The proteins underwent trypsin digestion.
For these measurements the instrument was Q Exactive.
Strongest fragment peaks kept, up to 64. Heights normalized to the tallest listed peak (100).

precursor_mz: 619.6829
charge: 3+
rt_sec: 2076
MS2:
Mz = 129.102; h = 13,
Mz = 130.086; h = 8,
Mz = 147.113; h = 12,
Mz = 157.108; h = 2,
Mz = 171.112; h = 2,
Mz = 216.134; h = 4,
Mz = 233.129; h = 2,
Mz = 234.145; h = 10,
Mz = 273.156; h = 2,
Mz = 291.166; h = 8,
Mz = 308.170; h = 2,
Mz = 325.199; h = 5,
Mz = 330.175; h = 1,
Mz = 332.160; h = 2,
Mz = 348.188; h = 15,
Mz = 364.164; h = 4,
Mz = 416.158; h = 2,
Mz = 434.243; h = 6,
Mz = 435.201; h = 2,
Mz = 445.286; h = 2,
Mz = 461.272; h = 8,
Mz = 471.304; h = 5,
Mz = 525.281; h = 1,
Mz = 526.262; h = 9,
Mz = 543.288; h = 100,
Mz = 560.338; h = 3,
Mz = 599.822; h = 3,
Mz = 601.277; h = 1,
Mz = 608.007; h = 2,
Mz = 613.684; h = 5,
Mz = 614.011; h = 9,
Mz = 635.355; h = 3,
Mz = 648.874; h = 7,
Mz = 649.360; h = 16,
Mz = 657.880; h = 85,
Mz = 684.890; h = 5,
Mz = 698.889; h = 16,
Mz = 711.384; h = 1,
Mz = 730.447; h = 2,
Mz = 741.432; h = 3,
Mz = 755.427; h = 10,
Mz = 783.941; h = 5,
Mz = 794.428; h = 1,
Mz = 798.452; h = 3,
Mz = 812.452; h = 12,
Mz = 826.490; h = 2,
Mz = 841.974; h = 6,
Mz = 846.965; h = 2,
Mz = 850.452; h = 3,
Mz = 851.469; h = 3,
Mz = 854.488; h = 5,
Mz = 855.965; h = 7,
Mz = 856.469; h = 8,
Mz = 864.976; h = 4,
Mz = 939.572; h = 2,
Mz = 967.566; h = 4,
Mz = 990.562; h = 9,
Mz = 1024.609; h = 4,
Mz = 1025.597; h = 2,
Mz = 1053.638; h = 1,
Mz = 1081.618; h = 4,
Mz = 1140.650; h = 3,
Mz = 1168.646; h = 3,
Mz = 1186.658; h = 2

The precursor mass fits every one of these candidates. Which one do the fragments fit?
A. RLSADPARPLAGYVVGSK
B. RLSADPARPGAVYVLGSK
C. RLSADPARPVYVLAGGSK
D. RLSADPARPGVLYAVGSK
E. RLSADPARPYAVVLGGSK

Answer: E

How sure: 0.99
Fragment ions: 147.113 is y1+, 234.145 is y2+, 291.166 is y3+, 348.188 is y4+, 461.272 is y5+, 560.338 is y6+, 730.447 is y8+, 990.562 is y10+, 657.880 is y13++, 794.428 is y16++, 543.288 is b5+, 711.384 is b7+, 434.243 is b8++, 599.822 is b11++, 649.360 is b12++, 698.889 is b13++, 755.427 is b14++, 783.941 is b15++, 812.452 is b16++, 855.965 is b17++, 129.102 is y1-H2O+, 130.086 is y1-NH3+, 216.134 is y2-H2O+, 273.156 is y3-H2O+, 330.175 is y4-H2O+, 648.874 is y13-H2O++, 525.281 is b5-H2O+, 526.262 is b5-NH3+, 850.452 is b8-NH3+, 846.965 is b17-H2O++, 613.684 is p-H2O+++, 614.011 is p-NH3+++, 171.112 is int. AV, 325.199 is int. PAR, 332.160 is int. PYA, 856.469 is b17++ iso1